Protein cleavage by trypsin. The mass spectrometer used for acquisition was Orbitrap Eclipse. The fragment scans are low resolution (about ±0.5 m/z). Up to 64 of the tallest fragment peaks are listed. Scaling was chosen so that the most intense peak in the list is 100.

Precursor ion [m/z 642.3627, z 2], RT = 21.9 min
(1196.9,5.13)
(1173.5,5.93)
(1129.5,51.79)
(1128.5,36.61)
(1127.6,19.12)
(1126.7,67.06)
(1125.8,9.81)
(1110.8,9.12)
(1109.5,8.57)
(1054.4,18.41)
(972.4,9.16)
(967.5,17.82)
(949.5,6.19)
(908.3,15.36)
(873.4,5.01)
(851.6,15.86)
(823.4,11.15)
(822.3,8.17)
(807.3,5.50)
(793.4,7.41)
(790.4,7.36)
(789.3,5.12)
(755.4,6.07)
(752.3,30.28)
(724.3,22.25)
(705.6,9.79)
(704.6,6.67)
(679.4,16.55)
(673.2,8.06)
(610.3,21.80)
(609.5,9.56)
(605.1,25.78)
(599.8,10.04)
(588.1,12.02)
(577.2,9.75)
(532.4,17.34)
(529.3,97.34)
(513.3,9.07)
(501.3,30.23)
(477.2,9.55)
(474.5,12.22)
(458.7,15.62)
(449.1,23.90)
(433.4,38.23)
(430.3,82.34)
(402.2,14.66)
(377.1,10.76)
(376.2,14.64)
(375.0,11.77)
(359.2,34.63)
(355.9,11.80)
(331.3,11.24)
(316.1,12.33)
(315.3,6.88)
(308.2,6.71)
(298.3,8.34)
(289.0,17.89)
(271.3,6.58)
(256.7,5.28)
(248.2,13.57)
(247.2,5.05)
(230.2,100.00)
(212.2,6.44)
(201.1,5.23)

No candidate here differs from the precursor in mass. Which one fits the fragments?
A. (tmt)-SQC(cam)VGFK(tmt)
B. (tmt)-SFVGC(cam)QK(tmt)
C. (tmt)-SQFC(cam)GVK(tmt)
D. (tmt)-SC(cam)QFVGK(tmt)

Result: D, (tmt)-SC(cam)QFVGK(tmt). Count of matched b and y ions: 6 for A, 3 for B, 5 for C and 11 for D.

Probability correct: 99%
Matched peaks: {"a1": 289.0, "y1-NH3": 359.2, "y1": 376.2, "y2": 433.4, "a2": 449.1, "b2": 477.2, "y3": 532.4, "a3": 577.2, "b3-NH3": 588.1, "b3": 605.1, "y4": 679.4, "b4": 752.3, "y5-H2O": 789.3, "y5-NH3": 790.4, "y5": 807.3, "b5": 851.6, "b6": 908.3, "y6-H2O": 949.5, "y6": 967.5}